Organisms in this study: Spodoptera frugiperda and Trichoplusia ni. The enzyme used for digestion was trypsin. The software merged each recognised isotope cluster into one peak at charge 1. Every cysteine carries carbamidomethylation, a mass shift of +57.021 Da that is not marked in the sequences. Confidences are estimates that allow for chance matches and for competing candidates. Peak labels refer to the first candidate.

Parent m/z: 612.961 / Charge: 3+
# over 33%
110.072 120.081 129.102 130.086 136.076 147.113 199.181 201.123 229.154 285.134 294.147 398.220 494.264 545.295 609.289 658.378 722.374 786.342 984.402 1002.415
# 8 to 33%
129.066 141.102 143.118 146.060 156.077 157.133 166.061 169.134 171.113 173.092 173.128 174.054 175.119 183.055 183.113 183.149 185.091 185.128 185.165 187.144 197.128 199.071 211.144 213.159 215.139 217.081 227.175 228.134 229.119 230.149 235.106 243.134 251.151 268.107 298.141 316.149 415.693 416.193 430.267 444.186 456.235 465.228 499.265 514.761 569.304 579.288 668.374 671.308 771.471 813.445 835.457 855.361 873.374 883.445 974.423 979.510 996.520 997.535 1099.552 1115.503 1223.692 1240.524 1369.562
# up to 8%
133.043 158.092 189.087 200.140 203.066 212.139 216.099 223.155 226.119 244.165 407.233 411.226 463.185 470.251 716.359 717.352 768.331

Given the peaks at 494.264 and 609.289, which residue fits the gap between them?
For a gap of 115.025, the match is aspartate (D), with residue mass 115.027.

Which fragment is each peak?
- y1+ +K, 147.11
- y2+ +M(+15.99), 294.15
- y3+ +L, 407.23
- y4+ +S, 494.26
- y5+ +D, 609.29
- y6+ +I, 722.37
- y7+ +I, 835.46
- b2+ +FH, 285.13
- b3+ +L, 398.22
- b4+ +T, 499.27
- b6+ +DG, 671.31
- b7+ +D, 786.34
- b8+ +S, 873.37
- b9+ +E, 1002.42
- b10+ +I, 1115.50
- y1-H2O+, 129.10
- y1-NH3+, 130.09
- y2-CH4SO+, 230.15
- y4-CH4SO+, 430.27
- y5-CH4SO+, 545.30
- y6-CH4SO+, 658.38
- b7-H2O+, 768.33
- b8-H2O+, 855.36
- b9-H2O+, 984.40
- a9+, 974.42
- int IDS-H2O, 298.14
- int IDS, 316.15
- int DSLM(+15.99), 463.19
- H immonium, 110.07
- F immonium, 120.08

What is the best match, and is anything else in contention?
FHLTDGDSEIIDSLM(+15.99)K [99%]

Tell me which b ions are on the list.
b2, b3, b4, b6, b7, b8, b9 and b10.

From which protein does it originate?
RNA-binding protein spenito (LOC118265962, A0A2H1VB60, Spodoptera frugiperda), residues 606 to 621; number of other genes with the same peptide: 1.

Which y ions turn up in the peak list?
y1, y2, y3, y4, y5, y6 and y7.

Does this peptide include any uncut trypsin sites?
Zero.